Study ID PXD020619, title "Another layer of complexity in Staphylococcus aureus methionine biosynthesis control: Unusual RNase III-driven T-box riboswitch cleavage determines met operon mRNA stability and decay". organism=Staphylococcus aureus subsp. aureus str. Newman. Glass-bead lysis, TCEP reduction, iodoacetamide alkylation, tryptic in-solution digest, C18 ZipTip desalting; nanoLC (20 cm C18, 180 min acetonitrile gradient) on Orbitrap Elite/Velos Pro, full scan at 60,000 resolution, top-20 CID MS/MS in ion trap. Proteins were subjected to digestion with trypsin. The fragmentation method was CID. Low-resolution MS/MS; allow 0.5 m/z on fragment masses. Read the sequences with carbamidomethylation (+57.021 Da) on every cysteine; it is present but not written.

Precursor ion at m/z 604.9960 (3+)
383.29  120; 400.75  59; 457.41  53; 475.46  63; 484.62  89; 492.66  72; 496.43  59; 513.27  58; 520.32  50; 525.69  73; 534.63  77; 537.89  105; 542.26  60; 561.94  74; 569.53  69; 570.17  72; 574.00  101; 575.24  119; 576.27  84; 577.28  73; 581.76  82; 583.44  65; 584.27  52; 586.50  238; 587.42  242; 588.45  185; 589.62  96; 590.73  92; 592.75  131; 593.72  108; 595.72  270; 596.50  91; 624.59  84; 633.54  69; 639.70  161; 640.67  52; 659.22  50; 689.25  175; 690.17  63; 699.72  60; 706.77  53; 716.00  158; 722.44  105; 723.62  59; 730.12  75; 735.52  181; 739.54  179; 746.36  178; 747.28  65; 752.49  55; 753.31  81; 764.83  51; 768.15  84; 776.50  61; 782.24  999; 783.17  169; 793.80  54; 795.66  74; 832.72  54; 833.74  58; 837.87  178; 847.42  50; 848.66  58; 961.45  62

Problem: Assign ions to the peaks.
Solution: 383.29 = y3, 496.43 = y4, 520.32 = b4, 537.89 = b9^2, 586.50 = b10-H2O^2, 595.72 = b10^2, 624.59 = y5, 716.00 = b12^2, 722.44 = y6-NH3, 723.62 = y6-NH3 iso1, 739.54 = y6, 746.36 = b6, 747.28 = b6 iso1, 847.42 = b7, 961.45 = b8

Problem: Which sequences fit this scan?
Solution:
- YQVELLTNLDQLPTR(+10.01) - confident

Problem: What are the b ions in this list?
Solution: b4, b6, b7, b8, b9, b10 and b12.